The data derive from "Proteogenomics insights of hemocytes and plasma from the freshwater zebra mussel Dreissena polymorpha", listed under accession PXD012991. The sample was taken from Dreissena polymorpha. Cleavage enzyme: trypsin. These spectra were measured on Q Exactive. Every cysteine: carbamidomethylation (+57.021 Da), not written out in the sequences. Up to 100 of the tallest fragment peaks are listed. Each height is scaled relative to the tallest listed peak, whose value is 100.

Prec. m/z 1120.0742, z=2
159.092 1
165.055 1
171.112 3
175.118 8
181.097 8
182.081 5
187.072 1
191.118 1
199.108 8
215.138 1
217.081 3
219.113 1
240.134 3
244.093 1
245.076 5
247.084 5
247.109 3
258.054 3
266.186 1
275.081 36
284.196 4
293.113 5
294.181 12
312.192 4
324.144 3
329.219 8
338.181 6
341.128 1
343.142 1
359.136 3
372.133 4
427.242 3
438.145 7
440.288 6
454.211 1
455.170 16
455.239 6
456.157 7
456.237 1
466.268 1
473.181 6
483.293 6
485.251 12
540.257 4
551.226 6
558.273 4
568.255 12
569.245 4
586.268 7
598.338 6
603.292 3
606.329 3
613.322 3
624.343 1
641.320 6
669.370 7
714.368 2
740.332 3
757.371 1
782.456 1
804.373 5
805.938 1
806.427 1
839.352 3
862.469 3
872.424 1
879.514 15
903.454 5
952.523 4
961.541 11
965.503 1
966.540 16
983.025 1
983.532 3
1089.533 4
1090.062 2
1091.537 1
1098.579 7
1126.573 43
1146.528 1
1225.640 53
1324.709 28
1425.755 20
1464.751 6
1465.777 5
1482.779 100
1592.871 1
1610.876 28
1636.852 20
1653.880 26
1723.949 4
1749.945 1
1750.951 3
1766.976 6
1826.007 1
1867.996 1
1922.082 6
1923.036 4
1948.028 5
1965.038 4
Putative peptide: NCPTIK[Carbamyl]GTVVCSPIALFYR
P(correct): 90%
PTMs: carbamylation on K6
Calculated monoisotopic mass: 2238.1289 Da
Intensity explained: 72%
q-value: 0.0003
Measured neutral mass: 2238.134 Da
Order taken from the database: N1-C2
Peak identities: {"int(PT-CO)": 171.112, "y1": 175.118, "int(PT-H2O)": 181.097, "int(PT)": 199.108, "int(TI)": 215.138, "a2": 247.084, "b2-NH3": 258.054, "b2": 275.081, "int(PTI-H2O)": 294.181, "int(PTI)": 312.192, "y2": 338.181, "int(CPT-H2O)": 341.128, "int(CPT)": 359.136, "b3": 372.133, "b4-H2O": 455.170, "b4-NH3": 456.157, "b4": 473.181, "int(PTIK[Carbamyl])": 483.293, "y3": 485.251, "a5": 558.273, "b5-H2O": 568.255, "b5-NH3": 569.245, "b5": 586.268, "y4": 598.338, "y10^2": 613.322, "y5": 669.370, "b6-NH3": 740.332, "b6": 757.371, "y6": 782.456, "y7": 879.514, "y8": 966.540, "y17^2": 983.025, "y17^2+i": 983.532, "y9": 1126.573, "y10": 1225.640, "y11": 1324.709, "y12": 1425.755, "y13-H2O": 1464.751, "y13": 1482.779, "y14-NH3": 1636.852, "y14": 1653.880, "y15-NH3": 1749.945, "y15": 1766.976, "y16": 1867.996, "y17-NH3": 1948.028}